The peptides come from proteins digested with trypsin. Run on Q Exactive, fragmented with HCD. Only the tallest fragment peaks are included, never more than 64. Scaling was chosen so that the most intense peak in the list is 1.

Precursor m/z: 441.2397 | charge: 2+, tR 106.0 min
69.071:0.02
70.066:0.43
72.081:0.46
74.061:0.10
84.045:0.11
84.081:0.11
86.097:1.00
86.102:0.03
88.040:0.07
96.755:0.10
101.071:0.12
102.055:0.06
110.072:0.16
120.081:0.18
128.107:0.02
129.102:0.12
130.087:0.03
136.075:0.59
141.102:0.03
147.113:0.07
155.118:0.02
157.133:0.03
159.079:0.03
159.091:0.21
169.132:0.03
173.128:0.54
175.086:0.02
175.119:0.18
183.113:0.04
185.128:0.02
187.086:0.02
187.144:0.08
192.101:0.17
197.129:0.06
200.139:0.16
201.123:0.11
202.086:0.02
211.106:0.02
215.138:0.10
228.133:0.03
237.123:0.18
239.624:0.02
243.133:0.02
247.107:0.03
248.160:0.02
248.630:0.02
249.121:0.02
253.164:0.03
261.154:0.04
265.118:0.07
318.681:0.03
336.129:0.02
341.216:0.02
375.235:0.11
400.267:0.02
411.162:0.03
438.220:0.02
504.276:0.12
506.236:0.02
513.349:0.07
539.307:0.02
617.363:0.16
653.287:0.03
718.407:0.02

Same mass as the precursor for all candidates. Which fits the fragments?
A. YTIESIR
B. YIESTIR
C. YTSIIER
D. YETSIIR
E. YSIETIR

The peptide is YTIESIR (A). Matched b and y ion counts: 6 for A, 2 for B, 4 for C, 2 for D and 2 for E.

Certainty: 0.95
Assigned peaks: T immonium = 74.061; E-H2O immonium = 84.045; L/I immonium = 86.097; E immonium = 102.055; Y immonium = 136.075; y1 = 175.119; a2 = 237.123; b2-H2O = 247.107; b2 = 265.118; y3 = 375.235; y4 = 504.276; y5 = 617.363; y6 = 718.407